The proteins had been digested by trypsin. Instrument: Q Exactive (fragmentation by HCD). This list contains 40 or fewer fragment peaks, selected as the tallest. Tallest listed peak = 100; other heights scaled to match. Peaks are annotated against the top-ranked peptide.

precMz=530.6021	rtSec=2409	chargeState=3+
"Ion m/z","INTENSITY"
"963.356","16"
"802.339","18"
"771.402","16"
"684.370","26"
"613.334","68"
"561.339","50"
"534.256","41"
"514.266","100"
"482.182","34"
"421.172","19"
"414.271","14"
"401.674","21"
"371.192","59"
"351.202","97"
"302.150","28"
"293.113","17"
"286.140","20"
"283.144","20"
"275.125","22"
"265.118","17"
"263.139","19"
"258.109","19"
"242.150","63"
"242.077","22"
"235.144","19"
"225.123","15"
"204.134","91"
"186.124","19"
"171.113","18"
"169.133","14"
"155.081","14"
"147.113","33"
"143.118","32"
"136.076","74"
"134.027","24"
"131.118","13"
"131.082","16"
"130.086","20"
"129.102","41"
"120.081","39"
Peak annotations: 147.113 (y1 +K); 204.134 (y2 +G); 351.202 (y3 +F); 514.266 (y4 +Y); 613.334 (y5 +V); 684.370 (y6 +A); 771.402 (y7 +S); 242.150 (b2 +IQ); 371.192 (b3 +E); 534.256 (b4 +Y); 129.102 (y1-H2O); 130.086 (y1-NH3); 186.124 (y2-H2O); 225.123 (b2-NH3); 143.118 (internal LG-CO); 171.113 (internal LG); 235.144 (internal VY-CO); 258.109 (internal QE); 263.139 (internal VY); 265.118 (internal EY-CO); 286.140 (internal LGD); 293.113 (internal EY); 421.172 (internal QEY); 120.081 (imm(F)); 136.076 (imm(Y))
Proposed sequence: IQEYLGDSAVYFGK
Confidence: almost certain
Mods: none
Molecular formula: C74H108N16O23
Calculated mass: 1588.7773 Da
Intensity explained: 75%
Cleavages seen: 10 of 13
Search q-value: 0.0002
Protein: Enolase (eno, B5Y9E0)
Species: Coprothermobacter proteolyticus
Order taken from the database: I1-Q2, L5-D7